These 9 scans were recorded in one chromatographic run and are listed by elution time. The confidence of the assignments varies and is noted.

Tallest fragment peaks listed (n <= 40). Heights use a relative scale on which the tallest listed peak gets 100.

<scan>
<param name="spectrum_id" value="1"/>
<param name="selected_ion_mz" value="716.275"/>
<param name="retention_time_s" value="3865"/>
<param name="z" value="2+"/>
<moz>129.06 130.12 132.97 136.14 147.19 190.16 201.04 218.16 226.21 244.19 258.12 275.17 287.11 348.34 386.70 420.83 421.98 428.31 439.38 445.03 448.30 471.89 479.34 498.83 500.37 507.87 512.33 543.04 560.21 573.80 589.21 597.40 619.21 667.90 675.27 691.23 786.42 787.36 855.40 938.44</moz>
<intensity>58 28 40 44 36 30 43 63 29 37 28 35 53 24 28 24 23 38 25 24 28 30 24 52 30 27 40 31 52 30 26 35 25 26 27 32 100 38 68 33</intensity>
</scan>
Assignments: 129.06: y1-H2O | 147.19: y1 | 190.16: a2 | 218.16: b2 | 258.12: y2-NH3 | 275.17: y2 | 428.31: y8-H3PO4²⁺ or y4-NH3 | 479.34: b4 | 560.21: y5 | 786.42: y7 | 787.36: y7 M+1 | 855.40: y8-H3PO4
Candidates:
* GC(cam)C(cam)TS(ph)PEDGLQK	fairly confident
Matched intensity: 39%

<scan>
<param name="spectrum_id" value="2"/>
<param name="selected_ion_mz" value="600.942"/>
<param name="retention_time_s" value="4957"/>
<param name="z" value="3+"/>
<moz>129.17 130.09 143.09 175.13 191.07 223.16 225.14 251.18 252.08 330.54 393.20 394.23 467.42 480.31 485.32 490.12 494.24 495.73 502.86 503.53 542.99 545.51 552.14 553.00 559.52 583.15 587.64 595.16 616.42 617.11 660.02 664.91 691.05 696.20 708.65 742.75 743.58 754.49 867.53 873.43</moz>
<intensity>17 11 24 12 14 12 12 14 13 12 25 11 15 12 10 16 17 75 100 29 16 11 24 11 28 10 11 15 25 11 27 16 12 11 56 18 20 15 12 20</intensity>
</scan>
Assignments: 175.13: y1 | 191.07: a2 | 467.42: y8²⁺ | 495.73: y14-H3PO4³⁺ | 502.86: y9²⁺ | 545.51: y4 | 552.14: b5-H2O | 553.00: b5-H2O M+1 | 559.52: y10²⁺ | 595.16: precursor-H2O³⁺ | 616.42: y11²⁺ | 660.02: y12²⁺ | 708.65: y13²⁺ | 754.49: b14-H2O²⁺
Candidates:
* SMS(ph)PSNIASGEDRITR	fairly confident
* S(ph)MSPSNIASGEDRITR	doubtful
The peaks do not settle the modification site.
Matched intensity: 52%

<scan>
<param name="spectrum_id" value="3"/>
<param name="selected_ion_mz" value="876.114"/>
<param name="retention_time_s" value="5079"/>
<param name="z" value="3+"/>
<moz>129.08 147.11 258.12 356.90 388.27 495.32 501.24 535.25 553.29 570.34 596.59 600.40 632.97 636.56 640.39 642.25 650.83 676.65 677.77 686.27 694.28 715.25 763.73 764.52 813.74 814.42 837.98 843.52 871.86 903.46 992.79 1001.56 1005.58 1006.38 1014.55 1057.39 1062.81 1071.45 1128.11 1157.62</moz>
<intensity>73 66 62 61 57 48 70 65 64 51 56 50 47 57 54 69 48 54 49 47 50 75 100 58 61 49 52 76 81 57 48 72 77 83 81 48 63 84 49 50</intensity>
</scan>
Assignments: 129.08: a1 or y1-H2O | 147.11: y1 | 388.27: y3 | 495.32: b4-H3PO4 | 501.24: y4 | 570.34: b9²⁺ | 600.40: b11-H3PO4²⁺ | 650.83: b12-H3PO4²⁺ | 686.27: b13-H3PO4²⁺ | 694.28: b5 | 763.73: b14²⁺ | 813.74: b15²⁺ or b16-H3PO4²⁺ | 843.52: precursor-H3PO4³⁺ | 1001.56: y9 | 1014.55: b20-H3PO4²⁺ | 1157.62: y11
Candidates:
* RRIS(ph)TC(cam)PSTASTAGVVDNATLIQK	doubtful
* RRIST(ph)C(cam)PSTASTAGVVDNATLIQK	doubtful
* RRISTC(cam)PS(ph)TASTAGVVDNATLIQK	doubtful
* RRISTC(cam)PSTAS(ph)TAGVVDNATLIQK	doubtful
The peaks do not settle the modification site.

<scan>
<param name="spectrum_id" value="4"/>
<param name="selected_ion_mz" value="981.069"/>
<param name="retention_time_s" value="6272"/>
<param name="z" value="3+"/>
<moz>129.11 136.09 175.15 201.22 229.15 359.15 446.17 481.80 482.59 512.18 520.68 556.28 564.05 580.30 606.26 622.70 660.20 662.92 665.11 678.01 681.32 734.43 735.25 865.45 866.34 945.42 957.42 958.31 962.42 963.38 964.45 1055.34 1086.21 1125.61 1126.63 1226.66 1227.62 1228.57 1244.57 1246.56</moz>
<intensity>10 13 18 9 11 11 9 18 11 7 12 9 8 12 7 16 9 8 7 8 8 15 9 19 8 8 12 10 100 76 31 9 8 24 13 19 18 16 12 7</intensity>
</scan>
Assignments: 136.09: immonium Y | 175.15: y1 | 359.15: y3 | 481.80: y8²⁺ | 580.30: b5-H3PO4 | 606.26: y5 | 622.70: b11-H3PO4²⁺ | 660.20: b5-H2O | 681.32: b6-H3PO4 | 734.43: y6 | 865.45: y7 | 866.34: y7 M+1 | 945.42: y8-NH3 | 957.42: b8-H3PO4 | 962.42: y8 | 963.38: y8 M+1 | 1055.34: b8 | 1125.61: y9 | 1126.63: y9 M+1 | 1226.66: y10 | 1227.62: y10 M+1 | 1244.57: b11-H3PO4
Candidates:
* S(ph)DEEHTFETADAGSSATYPMQC(cam)SALR	fairly confident
* SDEEHT(ph)FETADAGSSATYPMQC(cam)SALR	doubtful
The peaks do not settle the modification site.
Matched intensity: 70%

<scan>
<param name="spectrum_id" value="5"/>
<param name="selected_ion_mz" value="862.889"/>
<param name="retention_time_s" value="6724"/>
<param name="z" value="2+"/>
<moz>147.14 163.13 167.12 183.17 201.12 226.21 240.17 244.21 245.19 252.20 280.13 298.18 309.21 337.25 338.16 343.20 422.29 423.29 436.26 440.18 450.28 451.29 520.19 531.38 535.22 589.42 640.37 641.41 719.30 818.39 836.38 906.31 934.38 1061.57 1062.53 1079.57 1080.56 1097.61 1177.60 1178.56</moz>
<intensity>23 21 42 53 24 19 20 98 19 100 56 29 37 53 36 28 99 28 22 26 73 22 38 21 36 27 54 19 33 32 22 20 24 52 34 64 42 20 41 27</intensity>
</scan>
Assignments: 147.14: y1 | 226.21: y2-H2O | 240.17: b3-H3PO4 | 244.21: y2 | 337.25: b4-H3PO4 | 343.20: y3 | 450.28: b5-H3PO4 | 451.29: b5-H3PO4 M+1 | 589.42: y11²⁺ | 640.37: y6 | 641.41: y6 M+1 | 1079.57: y11-H3PO4 | 1177.60: y11 | 1178.56: y11 M+1
Candidates:
* LGS(ph)PIPGESS(ph)PAEVPK	leaning
* LGS(ph)PIPGES(ph)SPAEVPK	doubtful
The peaks do not settle the modification site.

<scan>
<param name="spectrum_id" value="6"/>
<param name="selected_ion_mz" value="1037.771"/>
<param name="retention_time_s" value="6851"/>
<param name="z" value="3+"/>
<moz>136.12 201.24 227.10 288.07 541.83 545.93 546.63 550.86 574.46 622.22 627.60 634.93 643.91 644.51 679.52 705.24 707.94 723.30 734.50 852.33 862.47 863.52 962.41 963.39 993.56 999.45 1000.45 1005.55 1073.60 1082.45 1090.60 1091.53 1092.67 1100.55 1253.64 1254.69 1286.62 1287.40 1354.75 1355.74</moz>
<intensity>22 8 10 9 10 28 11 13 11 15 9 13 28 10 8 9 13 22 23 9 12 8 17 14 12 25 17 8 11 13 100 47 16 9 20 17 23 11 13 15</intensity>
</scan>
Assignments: 136.12: immonium Y | 227.10: b2-H2O | 545.93: y9²⁺ | 550.86: b9-H3PO4²⁺ | 574.46: y5 | 622.22: b5-H2O | 627.60: y10²⁺ | 643.91: b11-H3PO4²⁺ | 679.52: b12-H3PO4²⁺ | 707.94: b13-H3PO4²⁺ | 723.30: b6-H3PO4 | 734.50: y6 | 862.47: y7 | 863.52: y7 M+1 | 962.41: b18-H3PO4²⁺ | 993.56: y8 | 999.45: b8-H3PO4 | 1000.45: b8-H3PO4 M+1 | 1005.55: precursor-H3PO4³⁺ | 1073.60: y9-NH3 | 1090.60: y9 | 1091.53: y9 M+1 | 1100.55: b9-H3PO4 | 1253.64: y10 | 1254.69: y10 M+1 | 1286.62: b11-H3PO4 | 1354.75: y11
Candidates:
* (ac)-SDEEHT(ph)FETADAGSSATYPMQC(cam)SALRK	tentative
* (ac)-S(ph)DEEHTFETADAGSSATYPMQC(cam)SALRK	doubtful
* (ac)-SDEEHTFET(ph)ADAGSSATYPMQC(cam)SALRK	doubtful
The peaks do not settle the modification site.

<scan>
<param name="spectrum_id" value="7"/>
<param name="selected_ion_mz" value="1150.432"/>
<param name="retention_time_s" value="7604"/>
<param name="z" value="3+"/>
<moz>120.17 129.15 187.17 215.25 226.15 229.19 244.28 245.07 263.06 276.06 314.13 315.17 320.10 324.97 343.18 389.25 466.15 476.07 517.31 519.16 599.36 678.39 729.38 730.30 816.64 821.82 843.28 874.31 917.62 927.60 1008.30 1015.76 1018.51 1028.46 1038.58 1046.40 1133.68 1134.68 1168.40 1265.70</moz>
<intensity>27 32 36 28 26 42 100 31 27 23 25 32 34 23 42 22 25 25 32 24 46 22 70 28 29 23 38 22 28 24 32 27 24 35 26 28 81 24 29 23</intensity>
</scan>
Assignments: 120.17: immonium F | 129.15: y1-H2O | 226.15: y2-H2O | 229.19: b2 | 244.28: y2 | 315.17: y3 or a3 | 343.18: b3 | 517.31: y5 | 729.38: y7 | 730.30: y7 M+1 | 816.64: y8 | 917.62: y9 | 1018.51: b8 | 1133.68: y11 | 1134.68: y11 M+1
Candidates:
* NNNINS(ph)NS(ph)DDDDDEFGDFQSETSPDTTAPK	tentative
* NNNINS(ph)NSDDDDDEFGDFQS(ph)ETSPDTTAPK	doubtful
* NNNINSNS(ph)DDDDDEFGDFQS(ph)ETSPDTTAPK	doubtful
The peaks do not settle the modification site.

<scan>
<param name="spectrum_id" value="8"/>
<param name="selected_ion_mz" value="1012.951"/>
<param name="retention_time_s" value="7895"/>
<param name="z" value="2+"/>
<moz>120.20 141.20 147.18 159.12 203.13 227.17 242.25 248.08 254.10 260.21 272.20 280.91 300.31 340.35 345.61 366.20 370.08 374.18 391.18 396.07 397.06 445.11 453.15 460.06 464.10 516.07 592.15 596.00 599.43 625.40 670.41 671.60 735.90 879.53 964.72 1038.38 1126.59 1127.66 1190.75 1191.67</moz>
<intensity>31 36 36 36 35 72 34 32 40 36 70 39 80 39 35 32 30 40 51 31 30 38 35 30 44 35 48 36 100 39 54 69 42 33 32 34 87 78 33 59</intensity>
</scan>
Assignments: 120.20: immonium F | 147.18: y1 | 242.25: y2-H2O | 260.21: y2 | 272.20: b3-H3PO4 | 370.08: b3 | 596.00: y10²⁺ | 599.43: y5 | 670.41: y6 | 1190.75: y10
Candidates:
* TS(ph)TFC(cam)GTPEFM(ox)APEILK	tentative
* TST(ph)FC(cam)GTPEFM(ox)APEILK	doubtful
* T(ph)STFC(cam)GTPEFM(ox)APEILK	doubtful
* TSTFC(cam)GT(ph)PEFM(ox)APEILK	doubtful
The peaks do not settle the modification site.

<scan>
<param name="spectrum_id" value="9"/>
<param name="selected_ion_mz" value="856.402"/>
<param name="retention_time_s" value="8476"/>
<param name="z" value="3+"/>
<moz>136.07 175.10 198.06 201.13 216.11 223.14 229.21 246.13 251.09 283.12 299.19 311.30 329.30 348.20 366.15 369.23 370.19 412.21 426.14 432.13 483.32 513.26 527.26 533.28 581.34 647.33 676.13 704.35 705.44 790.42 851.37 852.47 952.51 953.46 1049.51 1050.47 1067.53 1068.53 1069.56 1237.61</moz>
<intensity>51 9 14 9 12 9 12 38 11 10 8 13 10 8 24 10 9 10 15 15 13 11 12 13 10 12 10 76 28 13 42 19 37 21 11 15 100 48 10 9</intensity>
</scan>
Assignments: 136.07: immonium Y | 175.10: y1 | 223.14: a2 | 229.21: y2-NH3 | 246.13: y2 | 251.09: b2 | 366.15: b3 | 426.14: y8²⁺ | 432.13: y4 | 533.28: y5 | 647.33: y6 | 704.35: y7 | 705.44: y7 M+1 | 790.42: b7-NH3 | 851.37: y8 | 852.47: y8 M+1 | 952.51: y9 | 953.46: y9 M+1 | 1049.51: y10-H2O | 1050.47: y10-NH3 | 1067.53: y10 | 1237.61: y12
Candidates:
* YSDLNTLLAT(ph)GTGIDTFGNTGEAR	tentative
* YSDLNTLLATGT(ph)GIDTFGNTGEAR	doubtful
* YSDLNT(ph)LLATGTGIDTFGNTGEAR	doubtful
The peaks do not settle the modification site.

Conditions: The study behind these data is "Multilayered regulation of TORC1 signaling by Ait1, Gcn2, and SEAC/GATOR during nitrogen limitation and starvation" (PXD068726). Species: Saccharomyces cerevisiae. Digest: trypsin. MS instrument: Orbitrap Fusion Lumos. Fragment tolerance: 0.5 m/z.